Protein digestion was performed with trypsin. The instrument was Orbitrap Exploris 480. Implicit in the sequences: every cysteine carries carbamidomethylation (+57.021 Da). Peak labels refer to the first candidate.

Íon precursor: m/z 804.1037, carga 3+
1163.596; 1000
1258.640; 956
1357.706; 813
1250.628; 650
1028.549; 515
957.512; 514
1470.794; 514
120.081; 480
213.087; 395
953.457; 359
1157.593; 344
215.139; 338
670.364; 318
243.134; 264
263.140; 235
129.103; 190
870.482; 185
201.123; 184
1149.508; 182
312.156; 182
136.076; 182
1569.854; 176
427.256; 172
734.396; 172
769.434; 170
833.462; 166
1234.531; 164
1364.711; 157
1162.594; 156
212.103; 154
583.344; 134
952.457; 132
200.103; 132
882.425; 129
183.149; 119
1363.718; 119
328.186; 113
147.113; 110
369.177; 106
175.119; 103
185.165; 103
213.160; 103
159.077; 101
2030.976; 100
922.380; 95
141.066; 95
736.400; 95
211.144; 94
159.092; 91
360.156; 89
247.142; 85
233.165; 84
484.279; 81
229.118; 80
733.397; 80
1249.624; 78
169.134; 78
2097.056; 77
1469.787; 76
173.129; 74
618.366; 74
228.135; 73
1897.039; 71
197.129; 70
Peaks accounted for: 175.12 [y1 +R]; 670.36 [y6]; 769.43 [y7 +V]; 870.48 [y8 +T]; 957.51 [y9 +S]; 1028.55 [y10 +A]; 1157.59 [y11 +E]; 1258.64 [y12 +T]; 1357.71 [y13 +V]; 1470.79 [y14 +I]; 1569.85 [y15 +V]; 1897.04 [y18 +DVL]; 159.08 [b2 +GT]; 833.46 [y16-NH3^2+]; 141.07 [b2-H2O]; 212.10 [b3-H2O]; 328.19 [internal-DVL]; 427.26 [internal-VDVL]
Interpretation: GTAQGVDVLVIVTEASTVSAHTVR
How sure: 99%
Elemental formula: C103H176N30O36
Monoisotopic mass: 2409.2864 Da
Mass error: +1.2 ppm
Cleavages seen: 13 of 23
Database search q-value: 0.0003
Order not shown by the fragments: G1-T2, A3-V6, D7-L9, S19-V23